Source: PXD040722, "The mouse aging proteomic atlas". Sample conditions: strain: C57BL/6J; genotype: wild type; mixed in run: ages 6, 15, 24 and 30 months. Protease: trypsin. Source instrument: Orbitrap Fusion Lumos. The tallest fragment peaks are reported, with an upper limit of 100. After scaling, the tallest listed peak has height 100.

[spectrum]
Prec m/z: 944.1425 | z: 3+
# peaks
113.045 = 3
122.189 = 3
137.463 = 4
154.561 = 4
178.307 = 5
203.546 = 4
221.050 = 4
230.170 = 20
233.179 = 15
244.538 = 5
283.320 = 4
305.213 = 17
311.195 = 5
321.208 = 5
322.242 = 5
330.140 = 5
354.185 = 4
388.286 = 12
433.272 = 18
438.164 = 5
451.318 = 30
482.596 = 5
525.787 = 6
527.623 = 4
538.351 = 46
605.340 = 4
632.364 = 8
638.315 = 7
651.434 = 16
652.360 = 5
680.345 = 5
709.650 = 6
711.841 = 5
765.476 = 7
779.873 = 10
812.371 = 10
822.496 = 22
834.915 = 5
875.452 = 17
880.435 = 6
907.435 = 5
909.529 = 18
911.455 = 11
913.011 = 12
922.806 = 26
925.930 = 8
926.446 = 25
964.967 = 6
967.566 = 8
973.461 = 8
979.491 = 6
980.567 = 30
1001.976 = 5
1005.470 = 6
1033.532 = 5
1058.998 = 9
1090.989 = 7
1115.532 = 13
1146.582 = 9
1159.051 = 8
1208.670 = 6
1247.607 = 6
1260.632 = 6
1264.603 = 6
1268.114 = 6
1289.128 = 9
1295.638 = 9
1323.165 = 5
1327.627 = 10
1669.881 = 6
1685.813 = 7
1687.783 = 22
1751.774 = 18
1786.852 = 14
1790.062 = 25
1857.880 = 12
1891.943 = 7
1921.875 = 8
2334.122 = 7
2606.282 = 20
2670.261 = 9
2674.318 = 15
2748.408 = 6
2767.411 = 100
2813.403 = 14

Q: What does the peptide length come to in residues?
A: The peptide is 20 residues long.

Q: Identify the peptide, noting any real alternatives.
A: (tmtpro)-QAQQDRDEM(ox)AEEVASGNLSK(tmtpro) (very high, 99%)

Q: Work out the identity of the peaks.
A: 451.318 is y1, 538.351 is y2, 651.434 is y3, 765.476 is y4, 822.496 is y5, 909.529 is y6, 980.567 is y7, 1208.670 is y9, 433.272 is b1, 632.364 is b3, 875.452 is b5, 1146.582 is b7, 638.315 is b8++, 1751.774 is b12, 925.930 is b13++, 1921.875 is b14, 1687.783 is b12-CH4SO, 1786.852 is b13-CH4SO, 1857.880 is b14-CH4SO, 922.806 is precursor-CH4SO+++, 330.140 is internal ASGN, 305.213 is tag ion